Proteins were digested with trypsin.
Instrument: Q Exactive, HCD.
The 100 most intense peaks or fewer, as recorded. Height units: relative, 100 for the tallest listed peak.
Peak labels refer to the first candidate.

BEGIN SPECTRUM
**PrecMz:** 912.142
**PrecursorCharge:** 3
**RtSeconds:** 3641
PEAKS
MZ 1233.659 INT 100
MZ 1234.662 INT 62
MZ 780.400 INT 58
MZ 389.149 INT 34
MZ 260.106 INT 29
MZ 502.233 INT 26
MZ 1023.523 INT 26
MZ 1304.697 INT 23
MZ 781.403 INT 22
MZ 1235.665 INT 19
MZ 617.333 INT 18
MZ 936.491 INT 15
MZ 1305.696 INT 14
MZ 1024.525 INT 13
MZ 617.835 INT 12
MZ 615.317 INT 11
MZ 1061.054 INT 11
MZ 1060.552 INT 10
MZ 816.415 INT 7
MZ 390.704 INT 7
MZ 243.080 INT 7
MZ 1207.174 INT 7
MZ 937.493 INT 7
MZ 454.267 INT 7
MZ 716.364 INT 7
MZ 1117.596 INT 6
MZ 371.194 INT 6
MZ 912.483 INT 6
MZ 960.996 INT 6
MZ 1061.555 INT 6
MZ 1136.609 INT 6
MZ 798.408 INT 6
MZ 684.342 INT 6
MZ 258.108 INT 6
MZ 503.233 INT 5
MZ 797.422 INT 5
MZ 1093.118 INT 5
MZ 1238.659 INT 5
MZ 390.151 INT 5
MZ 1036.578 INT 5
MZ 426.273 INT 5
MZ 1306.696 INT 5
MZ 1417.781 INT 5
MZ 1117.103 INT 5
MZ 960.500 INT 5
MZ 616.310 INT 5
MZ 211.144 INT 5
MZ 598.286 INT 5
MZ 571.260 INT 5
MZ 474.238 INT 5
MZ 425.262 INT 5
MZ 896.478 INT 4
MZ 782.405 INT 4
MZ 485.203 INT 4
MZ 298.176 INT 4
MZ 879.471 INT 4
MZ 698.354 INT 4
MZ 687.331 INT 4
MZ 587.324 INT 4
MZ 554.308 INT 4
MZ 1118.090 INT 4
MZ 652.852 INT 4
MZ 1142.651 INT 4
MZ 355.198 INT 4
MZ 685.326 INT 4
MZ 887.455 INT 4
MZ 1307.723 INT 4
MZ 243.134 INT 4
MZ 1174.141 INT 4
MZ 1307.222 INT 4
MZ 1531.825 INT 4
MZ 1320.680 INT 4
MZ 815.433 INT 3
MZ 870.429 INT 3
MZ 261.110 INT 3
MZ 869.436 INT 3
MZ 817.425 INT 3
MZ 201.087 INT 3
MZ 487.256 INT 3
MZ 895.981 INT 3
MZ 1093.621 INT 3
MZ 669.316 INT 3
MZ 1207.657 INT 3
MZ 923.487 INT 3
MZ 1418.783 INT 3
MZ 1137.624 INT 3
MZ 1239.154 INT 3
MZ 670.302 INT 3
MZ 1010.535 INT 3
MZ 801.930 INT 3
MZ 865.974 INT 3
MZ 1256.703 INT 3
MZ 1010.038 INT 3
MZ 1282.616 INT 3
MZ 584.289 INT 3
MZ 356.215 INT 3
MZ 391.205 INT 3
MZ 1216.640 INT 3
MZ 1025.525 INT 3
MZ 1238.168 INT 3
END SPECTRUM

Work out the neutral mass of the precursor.
2733.404 Da, where the mass equals 3 times (m/z − 1.00728).

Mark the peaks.
int. PI: 211.144
b2-17: 243.080
int. EL: 243.134
int. QE: 258.108
b2: 260.106
b2 isotope: 261.110
int. PIS: 298.176
int. PISG: 355.198
int. QEL: 371.194
b3: 389.149
b3 isotope: 390.151
y6^2: 390.704
y6^2 isotope: 391.205
y3: 425.262
int. PISGV: 454.267
a4: 474.238
b4-17: 485.203
b4: 502.233
b4 isotope: 503.233
y4: 554.308
a5: 587.324
b5-17: 598.286
b5: 615.317
y11^2: 617.333
y11^2 isotope: 617.835
y12^2: 652.852
b6-18: 698.354
b6: 716.364
y6: 780.400
y6 isotope: 781.403
y6 2nd isotope: 782.405
b7-18: 797.422
b7-17: 798.408
b7: 815.433
y7: 879.471
y17-17^2: 887.455
y17^2: 895.981
y17^2 isotope: 896.478
y8: 936.491
y8 isotope: 937.493
y18^2: 960.500
y18^2 isotope: 960.996
y19^2: 1010.038
y19^2 isotope: 1010.535
y9: 1023.523
y9 isotope: 1024.525
y9 2nd isotope: 1025.525
y20^2: 1060.552
y20^2 isotope: 1061.054
y20^2 2nd isotope: 1061.555
y21^2: 1117.103
y21^2 isotope: 1117.596
y21^2 2nd isotope: 1118.090
y10: 1136.609
y11-17: 1216.640
y11: 1233.659
y11 isotope: 1234.662
y11 2nd isotope: 1235.665
y23^2: 1238.168
y23^2 isotope: 1238.659
y23^2 2nd isotope: 1239.154
y12: 1304.697
y12 isotope: 1305.696
y12 2nd isotope: 1306.696
y13: 1417.781
y13 isotope: 1418.783
y14: 1531.825

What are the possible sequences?
MQELITVEGTTNLAPISGVPEEHIR
Posterior probability: 99%
Runners-up: none

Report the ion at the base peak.
The peak at m/z 1233.659 belongs to y11, i.e. the last 11 residues (PISGVPEEHIR), charge 1+.

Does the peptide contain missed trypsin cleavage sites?
No.

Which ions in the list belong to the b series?
b2, b3, b4, b5, b6 and b7.